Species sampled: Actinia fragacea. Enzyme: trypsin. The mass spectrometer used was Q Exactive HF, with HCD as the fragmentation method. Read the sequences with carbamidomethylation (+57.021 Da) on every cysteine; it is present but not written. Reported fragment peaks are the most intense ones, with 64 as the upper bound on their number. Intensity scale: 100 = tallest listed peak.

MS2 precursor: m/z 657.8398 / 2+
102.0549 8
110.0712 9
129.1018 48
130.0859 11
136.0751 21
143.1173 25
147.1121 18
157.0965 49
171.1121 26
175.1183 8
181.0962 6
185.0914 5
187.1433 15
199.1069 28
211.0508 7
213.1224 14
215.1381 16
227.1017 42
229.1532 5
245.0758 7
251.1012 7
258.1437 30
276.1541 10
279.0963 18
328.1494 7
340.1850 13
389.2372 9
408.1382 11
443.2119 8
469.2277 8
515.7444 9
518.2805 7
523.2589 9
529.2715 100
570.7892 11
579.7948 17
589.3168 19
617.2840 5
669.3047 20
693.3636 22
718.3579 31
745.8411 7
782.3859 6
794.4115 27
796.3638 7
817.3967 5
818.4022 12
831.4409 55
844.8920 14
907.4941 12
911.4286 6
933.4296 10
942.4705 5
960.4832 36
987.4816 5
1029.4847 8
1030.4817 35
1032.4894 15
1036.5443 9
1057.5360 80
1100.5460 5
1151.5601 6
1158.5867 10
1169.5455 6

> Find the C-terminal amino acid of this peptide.
Residue: lysine (K).

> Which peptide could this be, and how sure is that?
GVTPEIEAEIEK
Assignment confidence: firm

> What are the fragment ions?
y9²⁺ (529.27); y9 (1057.54); y7 (831.44); b2 (157.10); a2 (129.10); int(PE) (227.10); y8 (960.48); y6 (718.36); b3 (258.14); int(TP) (199.11); int(TP-CO) (171.11); int(PEIEAE) (669.30); y5 (589.32); y1 (147.11); y10²⁺ (579.79); int(PEI) (340.19); y10-H2O²⁺ (570.79); y1-NH3 (130.09); y2 (276.15); y10 (1158.59); y3 (389.24); E immonium (102.05); int(PEIE) (469.23); int(EIEA) (443.21); int(TPE) (328.15); y4 (518.28); int(TP-H2O) (181.10); y8-H2O (942.47)

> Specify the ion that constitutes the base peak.
At m/z 529.2715 the ion is y9²⁺, which denotes the last 9 residues (PEIEAEIEK), charge 2+.

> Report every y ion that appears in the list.
y1, y2, y3, y4, y5, y6, y7, y8, y9 and y10.

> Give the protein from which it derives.
ATP synthase-coupling factor 6, mitochondrial-like (LOC116295973, A0A6P8HWS3, Actinia tenebrosa), residues 66 to 77.

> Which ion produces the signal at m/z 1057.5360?
The peak at m/z 1057.5360 is y9: the last 9 residues (PEIEAEIEK), charge 1+.